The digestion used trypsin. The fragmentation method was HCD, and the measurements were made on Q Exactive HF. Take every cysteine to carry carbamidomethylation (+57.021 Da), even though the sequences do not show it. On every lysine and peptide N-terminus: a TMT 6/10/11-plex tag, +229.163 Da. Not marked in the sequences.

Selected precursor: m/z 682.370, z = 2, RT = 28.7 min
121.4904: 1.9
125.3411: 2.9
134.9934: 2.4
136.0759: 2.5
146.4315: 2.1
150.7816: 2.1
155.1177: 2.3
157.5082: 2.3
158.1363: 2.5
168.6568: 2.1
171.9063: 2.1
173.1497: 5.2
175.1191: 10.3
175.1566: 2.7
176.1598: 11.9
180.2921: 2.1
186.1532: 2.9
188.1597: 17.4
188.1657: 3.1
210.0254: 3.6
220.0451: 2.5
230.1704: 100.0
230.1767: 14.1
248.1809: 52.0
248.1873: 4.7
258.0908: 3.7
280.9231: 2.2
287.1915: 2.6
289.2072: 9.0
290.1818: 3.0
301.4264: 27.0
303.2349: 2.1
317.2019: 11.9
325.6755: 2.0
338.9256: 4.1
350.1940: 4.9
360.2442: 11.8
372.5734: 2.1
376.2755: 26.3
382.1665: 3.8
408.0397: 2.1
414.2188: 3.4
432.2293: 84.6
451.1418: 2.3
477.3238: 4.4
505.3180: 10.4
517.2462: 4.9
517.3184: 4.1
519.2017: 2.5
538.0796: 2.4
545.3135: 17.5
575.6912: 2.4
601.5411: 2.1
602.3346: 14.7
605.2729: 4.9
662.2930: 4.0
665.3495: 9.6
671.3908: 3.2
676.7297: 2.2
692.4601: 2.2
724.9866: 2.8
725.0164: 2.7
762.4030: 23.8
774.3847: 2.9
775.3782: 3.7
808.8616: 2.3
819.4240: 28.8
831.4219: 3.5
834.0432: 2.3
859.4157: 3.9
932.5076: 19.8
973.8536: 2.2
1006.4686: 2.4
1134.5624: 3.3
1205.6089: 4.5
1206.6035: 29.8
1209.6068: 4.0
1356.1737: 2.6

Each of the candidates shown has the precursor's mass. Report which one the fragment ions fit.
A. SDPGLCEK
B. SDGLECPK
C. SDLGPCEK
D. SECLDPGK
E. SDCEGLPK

Result: C, SDLGPCEK. b and y ion matches: 7 for A, 6 for B, 11 for C, 2 for D and 4 for E.

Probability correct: 99%
Labelled peaks:
m/z 230.1704: intact tag
m/z 289.2072: a1
m/z 317.2019: b1
m/z 376.2755: y1
m/z 414.2188: b2-H2O
m/z 432.2293: b2
m/z 505.3180: y2
m/z 517.3184: a3
m/z 545.3135: b3
m/z 602.3346: b4
m/z 665.3495: y3
m/z 762.4030: y4
m/z 819.4240: y5
m/z 831.4219: a6
m/z 859.4157: b6
m/z 932.5076: y6